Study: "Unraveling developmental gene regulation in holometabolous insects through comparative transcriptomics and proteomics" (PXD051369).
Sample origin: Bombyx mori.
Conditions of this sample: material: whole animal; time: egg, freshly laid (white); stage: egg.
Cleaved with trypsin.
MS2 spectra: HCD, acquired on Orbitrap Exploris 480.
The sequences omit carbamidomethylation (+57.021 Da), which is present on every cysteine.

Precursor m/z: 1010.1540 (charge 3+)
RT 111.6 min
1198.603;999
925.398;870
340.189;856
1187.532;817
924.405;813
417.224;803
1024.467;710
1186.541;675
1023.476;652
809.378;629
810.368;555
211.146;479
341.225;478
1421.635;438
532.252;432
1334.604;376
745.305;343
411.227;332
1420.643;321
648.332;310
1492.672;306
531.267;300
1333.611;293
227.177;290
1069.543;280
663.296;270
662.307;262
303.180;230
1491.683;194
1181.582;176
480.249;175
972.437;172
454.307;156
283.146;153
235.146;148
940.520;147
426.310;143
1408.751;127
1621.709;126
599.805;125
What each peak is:
int PL 211.146
b2 227.177
y2 303.180
int EPL 340.189
b3 341.225
int PLEA 411.227
y3 417.224
a4 426.310
b4 454.307
y4 531.267
b10^2+ 599.805
b11^2+ 648.332
y5 662.307
y6 809.378
y7 924.405
b8 940.520
y8 1023.476
b10-NH3 1181.582
y9 1186.541
b10 1198.603
y10 1333.611
y10 M+1 1334.604
b12 1408.751
y11 1420.643
y11 M+1 1421.635
y12 1491.683
Sequence: LLNIKNDEEEPLEASFYVDFMNNQR (very strong)
Modifications: none | Monoisotopic mass: 3027.4284 Da | Matched intensity: 66% | Backbone bonds with an ion: 18 of 24